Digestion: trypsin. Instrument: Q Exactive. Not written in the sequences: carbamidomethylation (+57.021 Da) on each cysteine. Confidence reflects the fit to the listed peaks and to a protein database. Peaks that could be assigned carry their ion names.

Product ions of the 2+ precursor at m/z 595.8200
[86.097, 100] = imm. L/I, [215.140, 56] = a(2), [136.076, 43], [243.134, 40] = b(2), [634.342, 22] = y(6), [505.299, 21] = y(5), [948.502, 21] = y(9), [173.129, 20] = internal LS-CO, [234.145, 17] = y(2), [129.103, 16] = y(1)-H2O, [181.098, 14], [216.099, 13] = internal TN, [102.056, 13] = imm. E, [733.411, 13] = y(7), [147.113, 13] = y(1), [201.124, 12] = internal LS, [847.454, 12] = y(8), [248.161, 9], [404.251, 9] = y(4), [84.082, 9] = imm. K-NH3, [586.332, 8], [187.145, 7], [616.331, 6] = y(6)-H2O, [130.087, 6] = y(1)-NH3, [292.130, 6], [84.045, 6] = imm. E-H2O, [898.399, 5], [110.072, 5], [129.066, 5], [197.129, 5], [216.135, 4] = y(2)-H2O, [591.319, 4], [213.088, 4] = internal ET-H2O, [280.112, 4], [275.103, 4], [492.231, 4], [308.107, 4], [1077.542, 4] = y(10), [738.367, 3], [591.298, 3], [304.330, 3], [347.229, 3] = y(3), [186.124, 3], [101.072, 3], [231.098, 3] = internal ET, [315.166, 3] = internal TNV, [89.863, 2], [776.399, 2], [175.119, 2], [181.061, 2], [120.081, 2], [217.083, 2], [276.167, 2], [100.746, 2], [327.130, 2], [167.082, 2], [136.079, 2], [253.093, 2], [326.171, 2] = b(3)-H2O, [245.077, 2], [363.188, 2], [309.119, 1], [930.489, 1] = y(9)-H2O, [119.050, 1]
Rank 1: LETNVETGLSK (confidence 0.99)
Formula: C50H87N13O20 | Calculated mass: 1189.6190 Da | Intensity explained: 73% | Bond coverage: 10 of 10 | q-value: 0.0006 | Precursor neutral mass: 1189.625 Da | Order not shown by the fragments: none